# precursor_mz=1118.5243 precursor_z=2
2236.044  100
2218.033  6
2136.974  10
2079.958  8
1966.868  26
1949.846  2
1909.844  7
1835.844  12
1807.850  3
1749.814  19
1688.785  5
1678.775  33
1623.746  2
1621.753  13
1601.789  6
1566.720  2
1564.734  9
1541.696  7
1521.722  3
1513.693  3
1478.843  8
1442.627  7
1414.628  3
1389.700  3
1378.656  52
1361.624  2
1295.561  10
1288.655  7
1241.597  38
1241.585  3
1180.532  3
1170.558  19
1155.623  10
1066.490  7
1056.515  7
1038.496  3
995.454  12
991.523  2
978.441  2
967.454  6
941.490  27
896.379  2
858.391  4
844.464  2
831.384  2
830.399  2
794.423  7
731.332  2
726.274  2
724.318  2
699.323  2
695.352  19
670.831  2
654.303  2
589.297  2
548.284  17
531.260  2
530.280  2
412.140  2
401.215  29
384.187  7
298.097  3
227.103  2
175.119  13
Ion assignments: y1 (175.12) | y3 (401.22) | y4 (548.28) | y5 (695.35) | y6 (794.42) | y7 (941.49) | y8 (1056.52) | y9 (1170.56) | y10 (1241.60) | y11 (1378.66) | y12 (1564.73) | y13 (1621.75) | y14 (1678.78) | y15 (1749.81) | y16 (1909.84) | y17 (1966.87) | y18 (2079.96) | y19 (2136.97) | b9 (858.39) | b10 (995.45) | b11 (1066.49) | b12 (1180.53) | b13 (1295.56) | b14 (1442.63) | b15 (1541.70) | b17 (1835.84) | y3-NH3 (384.19) | y4-NH3 (531.26) | y11-NH3 (1361.62) | y14-NH3^2 (831.38) | y17-NH3 (1949.85) | b8-H2O (654.30) | a9 (830.40) | a10 (967.45) | a11 (1038.50) | a14 (1414.63) | a15 (1513.69) | a17 (1807.85) | prec (2236.04) | int. PE (227.10)
Shortlist:
  VGIGC(cam)AGGWHANDFVFFPER, probability 0.99
Modifications: carbamidomethylation on C5
Molecular formula: C103H142N28O27S
Calculated mass: 2235.0320 Da
Error: +0.9 ppm
Explained intensity: 87%
Bond coverage: 18 of 19
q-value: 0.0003
Taxon: Streptomyces rimosus
Measured neutral mass: 2235.034 Da
Residues the ladder does not order: P18-E19

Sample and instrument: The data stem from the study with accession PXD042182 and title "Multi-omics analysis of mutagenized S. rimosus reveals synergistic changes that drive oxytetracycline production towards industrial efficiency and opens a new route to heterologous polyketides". Sample: Streptomyces rimosus subsp. rimosus. Sample conditions: material: cells. The proteins were cleaved with trypsin. The instrument was Q Exactive HF. Peaks come from MaxQuant's processed lists, in which most multiply charged fragments are given as 1+.